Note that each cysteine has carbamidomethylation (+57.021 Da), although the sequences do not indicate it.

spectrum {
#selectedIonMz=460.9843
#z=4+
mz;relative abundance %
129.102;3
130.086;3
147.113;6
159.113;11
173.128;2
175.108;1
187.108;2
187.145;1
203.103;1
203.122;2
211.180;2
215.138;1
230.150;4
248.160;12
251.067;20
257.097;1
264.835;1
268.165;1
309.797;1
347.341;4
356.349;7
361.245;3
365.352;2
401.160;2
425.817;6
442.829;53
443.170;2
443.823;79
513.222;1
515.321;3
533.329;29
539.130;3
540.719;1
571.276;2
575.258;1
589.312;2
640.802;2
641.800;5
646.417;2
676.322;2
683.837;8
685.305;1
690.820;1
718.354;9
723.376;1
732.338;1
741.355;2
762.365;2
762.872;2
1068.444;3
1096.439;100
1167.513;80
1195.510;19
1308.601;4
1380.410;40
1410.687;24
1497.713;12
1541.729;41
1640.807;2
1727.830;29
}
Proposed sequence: ISVMGGEQAANVLATITK + a calcium ion in place of two protons (+37.947 Da) (site open) (probable)
Taxon: Homo sapiens
Neutral mass: 1839.908 Da
Marked peaks: {"y1-H2O": 129.102, "y1-NH3": 130.086, "y1": 147.113, "SV-CO internal": 159.113, "a2": 173.128, "SV internal": 187.108, "TI-CO internal": 187.145, "TI internal": 215.138, "y2-H2O": 230.150, "y2": 248.160, "y3": 361.245, "y5-H2O": 515.321, "y5": 533.329, "y6": 646.417, "y15-H2O++": 762.365, "y15-H2O++ isotope": 762.872, "a11": 1068.444, "b11": 1096.439, "a12": 1167.513, "b12": 1195.510, "b13": 1308.601, "y14": 1410.687, "y15": 1541.729, "y16": 1640.807, "y17": 1727.830}

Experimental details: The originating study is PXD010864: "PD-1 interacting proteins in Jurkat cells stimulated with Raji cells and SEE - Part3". Sample species: Homo sapiens. The sample: strain: Jurkat T cells with Raji B cells; material: cell lysate; extract: Strep-Tactin affinity purification of PD-1 complexes. Enzyme: trypsin. Spectrometer: Orbitrap Fusion Lumos. Charge deconvolution was applied to those fragments whose charge was readable.